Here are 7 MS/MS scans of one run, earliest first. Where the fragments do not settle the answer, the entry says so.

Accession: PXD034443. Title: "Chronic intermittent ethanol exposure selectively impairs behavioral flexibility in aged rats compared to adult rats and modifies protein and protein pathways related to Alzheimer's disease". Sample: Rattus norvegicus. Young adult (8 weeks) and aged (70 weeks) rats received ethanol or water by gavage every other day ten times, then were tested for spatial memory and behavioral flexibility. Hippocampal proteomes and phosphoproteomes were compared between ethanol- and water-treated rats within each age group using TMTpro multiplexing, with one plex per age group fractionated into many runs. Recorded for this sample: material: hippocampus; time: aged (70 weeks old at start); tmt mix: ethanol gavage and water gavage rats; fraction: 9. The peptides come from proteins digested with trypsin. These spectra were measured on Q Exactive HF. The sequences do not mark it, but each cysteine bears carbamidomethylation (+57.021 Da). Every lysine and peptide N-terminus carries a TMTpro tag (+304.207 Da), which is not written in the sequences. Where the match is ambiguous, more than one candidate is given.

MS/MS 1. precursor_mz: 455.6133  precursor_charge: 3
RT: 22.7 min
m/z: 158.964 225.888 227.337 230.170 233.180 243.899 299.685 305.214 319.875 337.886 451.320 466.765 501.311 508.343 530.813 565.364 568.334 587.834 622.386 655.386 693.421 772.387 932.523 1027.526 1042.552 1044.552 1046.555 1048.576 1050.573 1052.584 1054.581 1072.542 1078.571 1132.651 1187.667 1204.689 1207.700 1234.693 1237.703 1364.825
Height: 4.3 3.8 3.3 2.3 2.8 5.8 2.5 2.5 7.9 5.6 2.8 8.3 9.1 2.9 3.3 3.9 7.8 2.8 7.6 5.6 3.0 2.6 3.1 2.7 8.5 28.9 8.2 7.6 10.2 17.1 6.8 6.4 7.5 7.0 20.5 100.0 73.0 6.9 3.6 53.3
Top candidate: RGPGAGGGK
Confidence in the match: 90%
Modifications: only the fixed ones | Error: -0.0 ppm | Explained intensity: 20% | Taxon: Rattus norvegicus
Peak annotations: b3-17^2+ (299.685); intact tag (305.214); y1 (451.320); b2-17 (501.311); y2 (508.343); y3 (565.364); y4 (622.386); b4-17 (655.386); y5 (693.421); precursor (1364.825)

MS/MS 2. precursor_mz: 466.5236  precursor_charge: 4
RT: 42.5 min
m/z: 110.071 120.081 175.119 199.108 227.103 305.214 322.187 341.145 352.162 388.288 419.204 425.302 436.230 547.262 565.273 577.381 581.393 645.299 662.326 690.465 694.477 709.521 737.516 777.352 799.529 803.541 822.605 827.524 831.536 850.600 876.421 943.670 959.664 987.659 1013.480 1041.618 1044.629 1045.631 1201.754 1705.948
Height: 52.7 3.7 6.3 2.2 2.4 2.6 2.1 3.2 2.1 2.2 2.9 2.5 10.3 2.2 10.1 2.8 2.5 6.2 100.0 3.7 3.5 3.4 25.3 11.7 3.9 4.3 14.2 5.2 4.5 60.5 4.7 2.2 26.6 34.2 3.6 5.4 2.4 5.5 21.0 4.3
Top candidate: KLQERDYFR
Confidence in the match: 55%
Peak annotations: immonium F (120.081); y1 (175.119); intact tag (305.214); y2 (322.187); a1 (709.521); b1 (737.516); a2 (822.605); b2 (850.600); y7 (1013.480)

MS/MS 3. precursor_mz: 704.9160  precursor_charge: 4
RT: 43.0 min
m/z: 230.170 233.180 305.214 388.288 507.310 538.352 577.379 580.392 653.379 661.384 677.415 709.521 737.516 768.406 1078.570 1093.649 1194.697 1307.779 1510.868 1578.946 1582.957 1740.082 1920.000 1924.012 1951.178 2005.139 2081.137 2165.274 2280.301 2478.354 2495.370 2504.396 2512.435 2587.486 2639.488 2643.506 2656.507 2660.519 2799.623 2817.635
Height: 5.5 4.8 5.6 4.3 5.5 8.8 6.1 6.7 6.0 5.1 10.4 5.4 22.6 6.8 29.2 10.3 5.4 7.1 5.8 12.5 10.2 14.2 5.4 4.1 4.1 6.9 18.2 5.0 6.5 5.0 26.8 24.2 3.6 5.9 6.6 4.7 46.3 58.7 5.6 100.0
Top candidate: none found

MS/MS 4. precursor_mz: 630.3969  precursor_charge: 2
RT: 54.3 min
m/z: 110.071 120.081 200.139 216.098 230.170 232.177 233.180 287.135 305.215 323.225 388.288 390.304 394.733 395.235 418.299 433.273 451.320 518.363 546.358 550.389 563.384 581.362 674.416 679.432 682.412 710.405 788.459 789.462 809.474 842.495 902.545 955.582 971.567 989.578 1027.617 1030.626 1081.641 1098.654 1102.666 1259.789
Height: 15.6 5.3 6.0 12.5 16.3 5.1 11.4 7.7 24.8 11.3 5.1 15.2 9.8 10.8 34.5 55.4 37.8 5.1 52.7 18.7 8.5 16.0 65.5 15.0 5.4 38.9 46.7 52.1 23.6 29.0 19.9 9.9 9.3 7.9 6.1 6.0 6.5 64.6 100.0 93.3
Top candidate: LGAQARALR
Confidence in the match: 25%
Peak annotations: intact tag (305.215); a1 (390.304); b1 (418.299); a3 (518.363); b3 (546.358); b4 (674.416); y8 (842.495); b7-17 (955.582); precursor (1259.789)

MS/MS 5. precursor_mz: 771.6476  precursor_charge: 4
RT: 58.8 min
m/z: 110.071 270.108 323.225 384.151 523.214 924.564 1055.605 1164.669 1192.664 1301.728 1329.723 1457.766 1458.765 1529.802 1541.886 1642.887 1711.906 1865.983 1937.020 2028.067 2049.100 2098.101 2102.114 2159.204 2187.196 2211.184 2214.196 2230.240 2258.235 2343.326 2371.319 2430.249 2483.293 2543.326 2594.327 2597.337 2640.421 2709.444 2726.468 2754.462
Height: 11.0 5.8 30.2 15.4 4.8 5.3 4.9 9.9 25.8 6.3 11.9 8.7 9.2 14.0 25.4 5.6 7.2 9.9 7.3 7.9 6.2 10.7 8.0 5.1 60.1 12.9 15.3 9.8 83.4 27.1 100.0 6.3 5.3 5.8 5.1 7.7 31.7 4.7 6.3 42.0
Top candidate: unassigned

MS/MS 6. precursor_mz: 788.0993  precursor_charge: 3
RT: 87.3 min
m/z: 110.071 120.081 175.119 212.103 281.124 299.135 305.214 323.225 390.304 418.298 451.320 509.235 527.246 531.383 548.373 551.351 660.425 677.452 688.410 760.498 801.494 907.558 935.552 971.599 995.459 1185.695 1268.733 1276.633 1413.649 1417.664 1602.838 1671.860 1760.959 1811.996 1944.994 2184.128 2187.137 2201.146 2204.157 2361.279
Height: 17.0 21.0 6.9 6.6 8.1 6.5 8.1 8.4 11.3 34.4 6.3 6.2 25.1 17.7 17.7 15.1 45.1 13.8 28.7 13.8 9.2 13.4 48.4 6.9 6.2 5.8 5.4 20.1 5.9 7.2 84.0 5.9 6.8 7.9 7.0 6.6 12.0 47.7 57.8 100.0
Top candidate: not identified

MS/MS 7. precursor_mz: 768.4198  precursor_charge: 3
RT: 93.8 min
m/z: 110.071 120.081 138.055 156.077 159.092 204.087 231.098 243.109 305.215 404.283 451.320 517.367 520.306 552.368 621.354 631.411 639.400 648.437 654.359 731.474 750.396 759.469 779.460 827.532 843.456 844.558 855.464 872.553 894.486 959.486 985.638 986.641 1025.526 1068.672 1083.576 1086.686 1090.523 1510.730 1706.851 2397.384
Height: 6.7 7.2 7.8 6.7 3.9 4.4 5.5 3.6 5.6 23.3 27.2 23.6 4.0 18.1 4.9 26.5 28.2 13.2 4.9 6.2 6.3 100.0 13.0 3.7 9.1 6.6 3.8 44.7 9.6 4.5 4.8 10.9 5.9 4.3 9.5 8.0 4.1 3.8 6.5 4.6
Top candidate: no peptide assigned